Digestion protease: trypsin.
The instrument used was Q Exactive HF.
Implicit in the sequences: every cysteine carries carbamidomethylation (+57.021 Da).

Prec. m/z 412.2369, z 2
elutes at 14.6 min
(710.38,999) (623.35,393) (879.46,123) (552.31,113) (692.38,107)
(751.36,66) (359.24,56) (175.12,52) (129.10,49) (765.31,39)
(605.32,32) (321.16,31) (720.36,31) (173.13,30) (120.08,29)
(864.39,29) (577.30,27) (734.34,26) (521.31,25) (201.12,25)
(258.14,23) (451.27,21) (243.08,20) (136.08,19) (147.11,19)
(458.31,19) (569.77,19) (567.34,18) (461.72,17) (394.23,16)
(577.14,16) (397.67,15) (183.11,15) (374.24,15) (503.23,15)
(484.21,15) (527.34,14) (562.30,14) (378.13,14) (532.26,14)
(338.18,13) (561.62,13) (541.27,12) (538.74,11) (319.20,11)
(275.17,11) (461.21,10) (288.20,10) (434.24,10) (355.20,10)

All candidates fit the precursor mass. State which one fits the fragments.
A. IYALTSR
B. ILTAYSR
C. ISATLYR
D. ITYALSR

C
Matching b and y ions: 2 for A, 2 for B, 7 for C and 2 for D.

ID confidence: 0.99
Fragment assignments: 136.08 imm(Y), 173.13 a2, 175.12 y1, 183.11 b2-H2O, 201.12 b2, 321.16 y2-NH3, 338.18 y2, 355.20 b4-H2O, 434.24 y3-NH3, 451.27 y3, 552.31 y4, 623.35 y5, 692.38 y6-H2O, 710.38 y6